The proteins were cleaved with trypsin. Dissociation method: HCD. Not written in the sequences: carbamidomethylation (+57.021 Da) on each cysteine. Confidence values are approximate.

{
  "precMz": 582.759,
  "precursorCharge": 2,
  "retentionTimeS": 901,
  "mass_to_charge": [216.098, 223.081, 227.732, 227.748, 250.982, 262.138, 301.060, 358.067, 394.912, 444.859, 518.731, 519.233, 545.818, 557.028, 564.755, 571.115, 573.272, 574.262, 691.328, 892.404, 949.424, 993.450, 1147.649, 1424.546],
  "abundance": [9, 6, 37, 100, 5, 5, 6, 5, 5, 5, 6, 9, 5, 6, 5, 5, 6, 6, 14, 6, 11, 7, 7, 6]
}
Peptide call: GASGGGSGGDSLDK
Match confidence: 0.90
Competing matches: none
Modified residues: none; Elemental formula: C44H73N15O22; Bond coverage: 5 of 13; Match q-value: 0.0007; Precursor neutral mass: 1163.503 Da; Order not fixed by the main ion series: G1-A2, G5-S7, G8-L12, D13-K14
Labelled peaks:
| m/z | ion |
|---|---|
| 216.098 | b3 |
| 262.138 | y2 |
| 518.731 | y12++ |
| 691.328 | y7 |
| 892.404 | y10 |
| 949.424 | y11 |